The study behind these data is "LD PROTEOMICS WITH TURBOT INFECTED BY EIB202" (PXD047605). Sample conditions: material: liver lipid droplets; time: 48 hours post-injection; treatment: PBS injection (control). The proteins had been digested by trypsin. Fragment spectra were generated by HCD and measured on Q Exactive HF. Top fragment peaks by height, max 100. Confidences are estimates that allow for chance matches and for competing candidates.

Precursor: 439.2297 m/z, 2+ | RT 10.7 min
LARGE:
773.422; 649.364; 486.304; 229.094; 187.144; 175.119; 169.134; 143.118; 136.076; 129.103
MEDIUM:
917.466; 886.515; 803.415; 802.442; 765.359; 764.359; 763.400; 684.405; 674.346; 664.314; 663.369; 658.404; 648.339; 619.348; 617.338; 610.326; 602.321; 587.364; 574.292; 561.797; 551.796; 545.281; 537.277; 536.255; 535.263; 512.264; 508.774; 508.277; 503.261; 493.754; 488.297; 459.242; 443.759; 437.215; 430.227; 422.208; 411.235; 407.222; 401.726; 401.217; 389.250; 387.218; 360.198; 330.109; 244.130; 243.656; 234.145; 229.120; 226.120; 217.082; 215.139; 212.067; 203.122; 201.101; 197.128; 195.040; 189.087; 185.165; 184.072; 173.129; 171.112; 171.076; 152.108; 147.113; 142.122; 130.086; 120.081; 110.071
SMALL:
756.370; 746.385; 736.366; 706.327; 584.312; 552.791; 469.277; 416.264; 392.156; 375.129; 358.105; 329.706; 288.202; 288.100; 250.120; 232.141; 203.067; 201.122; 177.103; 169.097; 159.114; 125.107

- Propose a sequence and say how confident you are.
  NNYPTIR 0.99

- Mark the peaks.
  136.076 [imm. Y]; 175.119 [y1]; 201.101 [a2]; 212.067 [b2-NH3]; 229.094 [b2]; 243.656 [y4^2+]; 288.202 [y2]; 375.129 [b3-NH3]; 389.250 [y3]; 392.156 [b3]; 430.227 [precursor-H2O^2+]; 469.277 [y4-NH3]; 486.304 [y4]; 649.364 [y5]; 746.385 [y6-NH3]; 763.400 [y6]
Likely also present: LTSEIDAVKGQR, 3+, precursor 439.58. Ions: 215.139 [b2]; 360.198 [y3]; 488.297 [y4]; 587.364 [y5]; 773.422 [y7]; 886.515 [y8]